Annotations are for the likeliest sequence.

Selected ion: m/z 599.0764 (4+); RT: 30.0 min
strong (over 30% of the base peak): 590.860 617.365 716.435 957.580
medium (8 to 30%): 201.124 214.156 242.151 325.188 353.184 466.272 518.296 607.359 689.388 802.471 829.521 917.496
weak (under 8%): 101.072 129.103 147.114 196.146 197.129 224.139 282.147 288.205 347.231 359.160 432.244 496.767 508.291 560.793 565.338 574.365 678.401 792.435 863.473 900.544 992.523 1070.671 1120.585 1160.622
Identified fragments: 689.388: y6, 917.496: y8, 802.471: y7, 607.359: b6, 792.435: b8, 678.401: b7, 129.103: y1-H2O, 574.365: y5, 863.473: b9, 560.793: b11++, 992.523: b10, 508.291: b5, 359.160: internal SGVD, 496.767: b10++, 147.114: y1, 101.072: imm. Q, 432.244: b9++, 1120.585: b11, 347.231: y3, 1160.622: y11
Candidates:
* VLHSAVANAEQISGVDIDNLTVK	secure
PTMs: none | Calculated monoisotopic mass: 2392.2598 Da | Mass error: +7.0 ppm | Share of listed intensity explained: 26% | Precursor neutral mass: 2392.276 Da | Residues the ladder does not order: V1-A5, S13-V15, N19-L20, T21-V22
Another precursor seems to contribute: QLGALVVTELR, 2+, precursor 599.87. Ions: 242.151: b2, 288.205: y2, 518.296: y4, 617.365: y5, 716.435: y6, 829.521: y7, 957.580: y9, 1070.671: y10

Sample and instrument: Sample details: material: cells; genotype: wild type; treatment: electron donor: ethanol; dose: 20 mM; medium: sulfate basal medium with cobalt and vitamin B12; time: mid-exponential phase. Enzyme used for proteolysis: trypsin. Peptides were fragmented with HCD and the spectra were recorded on Orbitrap Exploris 480.